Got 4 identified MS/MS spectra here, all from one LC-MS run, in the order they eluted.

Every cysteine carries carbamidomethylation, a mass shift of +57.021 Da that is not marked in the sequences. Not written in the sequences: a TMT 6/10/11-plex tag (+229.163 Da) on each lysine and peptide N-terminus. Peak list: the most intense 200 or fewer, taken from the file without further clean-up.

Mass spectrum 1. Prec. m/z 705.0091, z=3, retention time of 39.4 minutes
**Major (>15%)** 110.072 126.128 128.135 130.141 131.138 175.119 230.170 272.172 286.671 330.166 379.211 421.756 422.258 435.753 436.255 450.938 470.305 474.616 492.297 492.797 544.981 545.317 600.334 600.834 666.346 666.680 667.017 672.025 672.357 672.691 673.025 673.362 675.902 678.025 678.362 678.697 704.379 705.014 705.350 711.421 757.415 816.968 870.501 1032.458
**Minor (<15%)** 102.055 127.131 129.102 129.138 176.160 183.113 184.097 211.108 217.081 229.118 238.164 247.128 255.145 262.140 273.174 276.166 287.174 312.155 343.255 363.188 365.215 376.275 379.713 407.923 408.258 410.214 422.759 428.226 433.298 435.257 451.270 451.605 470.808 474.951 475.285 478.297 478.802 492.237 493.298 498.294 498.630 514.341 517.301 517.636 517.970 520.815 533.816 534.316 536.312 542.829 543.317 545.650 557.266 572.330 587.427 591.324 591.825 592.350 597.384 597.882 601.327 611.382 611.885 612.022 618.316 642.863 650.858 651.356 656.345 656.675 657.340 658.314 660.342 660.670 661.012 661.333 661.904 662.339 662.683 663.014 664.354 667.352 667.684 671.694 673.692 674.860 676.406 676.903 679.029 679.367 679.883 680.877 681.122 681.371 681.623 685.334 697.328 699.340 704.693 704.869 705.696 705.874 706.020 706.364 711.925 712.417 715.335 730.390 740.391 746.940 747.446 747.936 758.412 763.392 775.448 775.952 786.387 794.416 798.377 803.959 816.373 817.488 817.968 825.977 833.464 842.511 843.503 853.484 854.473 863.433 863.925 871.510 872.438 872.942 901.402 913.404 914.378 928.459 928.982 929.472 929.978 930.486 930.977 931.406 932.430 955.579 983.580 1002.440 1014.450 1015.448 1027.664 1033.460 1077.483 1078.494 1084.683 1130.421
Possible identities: {"RADANLLTDTGTESS[Phospho]PR": "90%", "RADANLLTDTGTES[Phospho]SPR": "5%"}
Same sequence; the site is what is uncertain.
Bonds covered: 9 of 16
Peaks accounted for, taking the likeliest candidate: 102.055 -> E immonium, 126.128 -> reporter, 127.131 -> reporter, 128.135 -> reporter, 129.138 -> reporter, 130.141 -> reporter, 131.138 -> reporter, 175.119 -> y1, 217.081 -> int. TD, 230.170 -> tag ion, 255.145 -> y2-NH3, 272.172 -> y2, 273.174 -> y2 iso1, 286.671 -> b3++, 287.174 -> b3++ iso1, 312.155 -> int. LTD-H2O, 330.166 -> int. LTD, 379.211 -> b5++, 379.713 -> b5++ iso1, 428.226 -> y4-H3PO4, 435.753 -> b6++, 436.255 -> b6++ iso1, 492.297 -> b7++, 492.797 -> b7++ iso1, 493.298 -> b7++ iso2, 533.816 -> b8-H2O++, 534.316 -> b8-H2O++ iso1, 557.266 -> y5-H3PO4, 572.330 -> b3, 591.324 -> b9-H2O++, 591.825 -> b9-H2O++ iso1, 600.334 -> b9++, 600.834 -> b9++ iso1, 650.858 -> b10++, 651.356 -> b10++ iso1, 658.314 -> y6-H3PO4, 672.357 -> precursor-H3PO4+++, 672.691 -> precursor-H3PO4+++ iso1, 673.025 -> precursor-H3PO4+++ iso2, 673.362 -> precursor-H3PO4+++ iso3, 699.340 -> precursor-NH3+++, 705.014 -> precursor+++, 705.350 -> precursor+++ iso1, 715.335 -> y7-H3PO4, 740.391 -> b5-NH3, 757.415 -> b5, 758.412 -> b5 iso1, 794.416 -> b13++, 842.511 -> a6, 853.484 -> b6-NH3, 870.501 -> b6, 871.510 -> b6 iso1, 872.438 -> b15-H3PO4++, 872.942 -> b15-H3PO4++ iso1, 931.406 -> y9-H3PO4, 983.580 -> b7, 1032.458 -> y10-H3PO4, 1033.460 -> y10-H3PO4 iso1

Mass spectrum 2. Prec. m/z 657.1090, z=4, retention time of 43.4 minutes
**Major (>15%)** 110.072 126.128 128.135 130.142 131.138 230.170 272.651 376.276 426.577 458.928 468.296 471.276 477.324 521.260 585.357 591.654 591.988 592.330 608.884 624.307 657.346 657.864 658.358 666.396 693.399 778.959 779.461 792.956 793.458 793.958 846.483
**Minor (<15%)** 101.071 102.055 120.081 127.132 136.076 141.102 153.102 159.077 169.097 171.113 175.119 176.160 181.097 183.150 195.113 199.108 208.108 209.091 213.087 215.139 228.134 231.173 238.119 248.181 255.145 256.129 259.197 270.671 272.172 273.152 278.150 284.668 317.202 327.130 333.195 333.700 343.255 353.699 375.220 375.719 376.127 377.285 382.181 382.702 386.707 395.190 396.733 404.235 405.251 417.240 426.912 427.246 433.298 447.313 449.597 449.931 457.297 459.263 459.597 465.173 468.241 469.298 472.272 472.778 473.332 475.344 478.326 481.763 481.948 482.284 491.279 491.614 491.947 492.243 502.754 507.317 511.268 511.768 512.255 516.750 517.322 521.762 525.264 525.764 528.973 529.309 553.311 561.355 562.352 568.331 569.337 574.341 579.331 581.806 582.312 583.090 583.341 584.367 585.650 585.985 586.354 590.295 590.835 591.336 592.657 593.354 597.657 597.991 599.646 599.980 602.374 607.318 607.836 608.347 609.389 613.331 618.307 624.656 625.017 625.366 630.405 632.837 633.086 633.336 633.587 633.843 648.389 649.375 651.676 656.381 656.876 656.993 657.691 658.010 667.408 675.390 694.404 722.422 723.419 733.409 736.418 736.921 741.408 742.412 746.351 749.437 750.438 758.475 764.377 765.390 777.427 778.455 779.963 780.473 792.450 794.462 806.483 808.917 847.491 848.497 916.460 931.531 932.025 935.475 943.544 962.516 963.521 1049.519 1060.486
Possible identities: {"SSILQHERPPPLPPT[Phospho]PTPVPR": "95%"}
Bonds covered: 13 of 20
Peaks accounted for: 101.071 -> Q immonium, 102.055 -> E immonium, 110.072 -> H immonium, 126.128 -> reporter, 127.132 -> reporter, 128.135 -> reporter, 130.142 -> reporter, 131.138 -> reporter, 175.119 -> y1, 230.170 -> tag ion, 231.173 -> tag ion iso1, 255.145 -> y2-NH3, 272.172 -> y2, 317.202 -> b1, 375.220 -> y7-H3PO4++, 375.719 -> y7-H3PO4++ iso1, 376.127 -> int. PPT[Phospho], 404.235 -> b2, 405.251 -> int. PPPL, 426.577 -> b9+++, 426.912 -> b9+++ iso1, 427.246 -> b9+++ iso2, 458.928 -> b10+++, 459.263 -> b10+++ iso1, 459.597 -> b10+++ iso2, 468.296 -> y4, 469.298 -> y4 iso1, 472.272 -> y9-H3PO4++, 491.279 -> b11+++, 491.614 -> b11+++ iso1, 491.947 -> b11+++ iso2, 512.255 -> y9-H2O++, 517.322 -> b3, 521.260 -> y9++, 521.762 -> y9++ iso1, 528.973 -> b12+++, 529.309 -> b12+++ iso1, 590.835 -> b8++, 591.336 -> b8++ iso1, 630.405 -> b4, 648.389 -> y6-H2O, 666.396 -> y6, 736.418 -> b11++, 736.921 -> b11++ iso1, 749.437 -> y7-H3PO4, 750.438 -> y7-H3PO4 iso1, 792.956 -> b12++, 793.458 -> b12++ iso1, 793.958 -> b12++ iso2, 794.462 -> b12++ iso3, 846.483 -> y8-H3PO4, 847.491 -> y8-H3PO4 iso1, 848.497 -> y8-H3PO4 iso2, 931.531 -> b15-H3PO4++, 932.025 -> b15-H3PO4++ iso1, 943.544 -> y9-H3PO4

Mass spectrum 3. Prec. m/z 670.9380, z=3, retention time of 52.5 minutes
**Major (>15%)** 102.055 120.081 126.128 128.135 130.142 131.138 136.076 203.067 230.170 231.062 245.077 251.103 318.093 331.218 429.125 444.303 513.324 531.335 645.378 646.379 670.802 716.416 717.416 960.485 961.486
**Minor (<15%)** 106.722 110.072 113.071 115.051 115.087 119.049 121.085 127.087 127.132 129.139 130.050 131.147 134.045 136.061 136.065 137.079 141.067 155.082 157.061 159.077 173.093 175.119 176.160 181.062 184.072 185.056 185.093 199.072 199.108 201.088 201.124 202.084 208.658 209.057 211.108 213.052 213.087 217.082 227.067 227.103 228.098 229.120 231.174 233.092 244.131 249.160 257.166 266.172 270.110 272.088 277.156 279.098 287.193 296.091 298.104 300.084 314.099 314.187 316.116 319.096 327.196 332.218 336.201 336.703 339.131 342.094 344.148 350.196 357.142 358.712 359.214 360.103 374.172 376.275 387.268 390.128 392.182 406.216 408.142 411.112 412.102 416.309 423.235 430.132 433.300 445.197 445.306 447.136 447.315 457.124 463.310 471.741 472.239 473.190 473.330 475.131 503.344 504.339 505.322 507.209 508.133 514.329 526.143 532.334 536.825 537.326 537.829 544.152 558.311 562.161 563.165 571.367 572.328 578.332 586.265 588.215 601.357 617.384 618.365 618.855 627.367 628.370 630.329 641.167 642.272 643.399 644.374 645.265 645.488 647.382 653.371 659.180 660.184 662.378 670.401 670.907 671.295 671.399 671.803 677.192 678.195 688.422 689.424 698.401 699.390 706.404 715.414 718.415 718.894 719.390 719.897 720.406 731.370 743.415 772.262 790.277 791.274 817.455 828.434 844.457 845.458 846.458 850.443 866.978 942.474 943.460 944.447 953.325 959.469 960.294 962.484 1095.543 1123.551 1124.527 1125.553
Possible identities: {"TLSNAEDYLDDEDS[Phospho]D": "99%"}
Bonds covered: 9 of 14
Peaks accounted for: 102.055 -> E immonium, 126.128 -> reporter, 127.132 -> reporter, 128.135 -> reporter, 129.139 -> reporter, 130.142 -> reporter, 131.138 -> reporter, 131.147 -> reporter, 134.045 -> y1, 136.076 -> Y immonium, 137.079 -> Y immonium iso1, 173.093 -> int. AE-CO, 184.072 -> int. SN-H2O, 201.088 -> int. AE, 201.124 -> int. LS, 202.084 -> int. SN, 203.067 -> y2-H3PO4, 217.082 -> int. ED-CO, 227.067 -> int. ED-H2O, 229.120 -> int. LD, 230.170 -> tag ion, 231.062 -> int. DD, 231.174 -> tag ion iso1, 245.077 -> int. ED, 249.160 -> int. YL-CO, 251.103 -> int. DY-CO, 277.156 -> int. YL, 279.098 -> int. DY, 298.104 -> int. AED-H2O, 316.116 -> int. AED, 318.093 -> y3-H3PO4, 319.096 -> y3-H3PO4 iso1, 331.218 -> b1, 332.218 -> b1 iso1, 342.094 -> int. DDE-H2O, 344.148 -> int. LDD, 360.103 -> int. DDE, 390.128 -> int. EDY-H2O, 392.182 -> int. DYL, 408.142 -> int. EDY, 416.309 -> a2, 444.303 -> b2, 445.306 -> b2 iso1, 447.136 -> y4-H3PO4, 473.190 -> int. LDDE, 475.131 -> int. DDED, 503.344 -> a3, 507.209 -> int. DYLD, 513.324 -> b3-H2O, 514.329 -> b3-H2O iso1, 531.335 -> b3, 532.334 -> b3 iso1, 562.161 -> y5-H3PO4, 563.165 -> y5-H3PO4 iso1, 617.384 -> a4, 627.367 -> b4-H2O, 628.370 -> b4-H2O iso1, 645.378 -> b4, 646.379 -> b4 iso1, 647.382 -> b4 iso2, 677.192 -> y6-H3PO4, 678.195 -> y6-H3PO4 iso1, 688.422 -> a5, 689.424 -> a5 iso1, 698.401 -> b5-H2O, 699.390 -> b5-NH3, 716.416 -> b5, 717.416 -> b5 iso1, 718.415 -> b5 iso2, 790.277 -> y7-H3PO4, 791.274 -> y7-H3PO4 iso1, 828.434 -> b6-NH3, 845.458 -> b6, 846.458 -> b6 iso1, 942.474 -> b7-H2O, 943.460 -> b7-NH3, 960.485 -> b7, 961.486 -> b7 iso1, 962.484 -> b7 iso2, 1123.551 -> b8

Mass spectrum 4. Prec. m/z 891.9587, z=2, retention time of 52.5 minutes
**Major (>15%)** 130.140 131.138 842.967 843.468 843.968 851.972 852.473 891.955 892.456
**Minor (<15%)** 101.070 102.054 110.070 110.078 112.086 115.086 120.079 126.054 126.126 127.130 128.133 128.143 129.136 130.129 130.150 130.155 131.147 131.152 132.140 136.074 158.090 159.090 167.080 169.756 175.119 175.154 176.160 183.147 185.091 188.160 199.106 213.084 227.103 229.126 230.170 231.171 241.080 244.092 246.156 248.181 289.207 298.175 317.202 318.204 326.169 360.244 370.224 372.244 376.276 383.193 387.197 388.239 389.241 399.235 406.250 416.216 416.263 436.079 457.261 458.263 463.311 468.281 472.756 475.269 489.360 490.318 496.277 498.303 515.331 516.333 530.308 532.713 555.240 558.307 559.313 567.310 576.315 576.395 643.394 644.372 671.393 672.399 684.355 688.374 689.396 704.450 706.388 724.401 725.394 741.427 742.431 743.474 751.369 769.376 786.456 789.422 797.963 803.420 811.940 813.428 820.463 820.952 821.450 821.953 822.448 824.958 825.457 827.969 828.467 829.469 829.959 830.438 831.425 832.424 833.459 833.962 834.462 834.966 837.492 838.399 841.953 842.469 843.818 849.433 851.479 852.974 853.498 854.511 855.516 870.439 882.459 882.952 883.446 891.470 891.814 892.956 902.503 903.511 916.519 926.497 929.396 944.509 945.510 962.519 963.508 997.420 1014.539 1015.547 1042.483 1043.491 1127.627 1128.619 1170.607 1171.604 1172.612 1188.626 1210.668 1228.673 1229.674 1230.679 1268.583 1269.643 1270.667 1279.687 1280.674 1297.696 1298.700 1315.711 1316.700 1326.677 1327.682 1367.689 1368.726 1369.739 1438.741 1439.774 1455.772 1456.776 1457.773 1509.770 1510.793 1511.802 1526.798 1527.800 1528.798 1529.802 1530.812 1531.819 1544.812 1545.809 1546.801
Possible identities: {"SAS[Phospho]TLCLPEVGLAR": "99%"}
Bonds covered: 12 of 13
Peaks accounted for: 102.054 -> E immonium, 112.086 -> R-NH3 immonium, 126.126 -> reporter, 127.130 -> reporter, 128.133 -> reporter, 129.136 -> reporter, 130.129 -> reporter, 130.140 -> reporter, 131.138 -> reporter, 131.147 -> reporter, 131.152 -> reporter, 132.140 -> reporter iso1, 158.090 -> y1-NH3, 175.119 -> y1, 199.106 -> int. PE-CO, 227.103 -> int. PE, 230.170 -> tag ion, 231.171 -> tag ion iso1, 246.156 -> y2, 289.207 -> a1, 317.202 -> b1, 318.204 -> b1 iso1, 326.169 -> int. PEV, 360.244 -> a2, 383.193 -> int. PEVG, 388.239 -> b2, 389.241 -> b2 iso1, 399.235 -> y4-NH3, 416.263 -> y4, 457.261 -> b3-H3PO4, 458.263 -> b3-H3PO4 iso1, 496.277 -> int. PEVGL, 498.303 -> y5-NH3, 515.331 -> y5, 516.333 -> y5 iso1, 555.240 -> b3, 558.307 -> b4-H3PO4, 559.313 -> b4-H3PO4 iso1, 644.372 -> y6, 671.393 -> b5-H3PO4, 672.399 -> b5-H3PO4 iso1, 724.401 -> y7-NH3, 741.427 -> y7, 742.431 -> y7 iso1, 769.376 -> b5, 831.425 -> b6-H3PO4, 832.424 -> b6-H3PO4 iso1, 837.492 -> y8-NH3, 842.967 -> precursor-H3PO4++, 843.468 -> precursor-H3PO4++ iso1, 843.968 -> precursor-H3PO4++ iso2, 854.511 -> y8, 855.516 -> y8 iso1, 882.952 -> precursor-H2O++, 883.446 -> precursor-H2O++ iso1, 891.955 -> precursor++, 892.456 -> precursor++ iso1, 892.956 -> precursor++ iso2, 929.396 -> b6, 944.509 -> b7-H3PO4, 945.510 -> b7-H3PO4 iso1, 1014.539 -> y9, 1015.547 -> y9 iso1, 1042.483 -> b7, 1043.491 -> b7 iso1, 1127.627 -> y10, 1170.607 -> b9-H3PO4, 1171.604 -> b9-H3PO4 iso1, 1172.612 -> b9-H3PO4 iso2, 1210.668 -> y11-H2O, 1228.673 -> y11, 1229.674 -> y11 iso1, 1230.679 -> y11 iso2, 1268.583 -> b9, 1297.696 -> y12-H3PO4, 1298.700 -> y12-H3PO4 iso1, 1368.726 -> y13-H3PO4, 1369.739 -> y13-H3PO4 iso1, 1439.774 -> b12-H3PO4

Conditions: The analysed material came from Mus musculus. Liver lysed in 8 M urea, reduced, alkylated and trypsin-digested. Peptides TMT-labelled and pooled, fractionated by high-pH reverse-phase HPLC into 12 fractions, IMAC phosphopeptide enrichment, then LC-MS/MS on a Q Exactive Plus. The sample: material: liver; extract: phosphopeptides (IMAC enrichment). The enzyme used for digestion was trypsin. Acquired on Q Exactive Plus with HCD.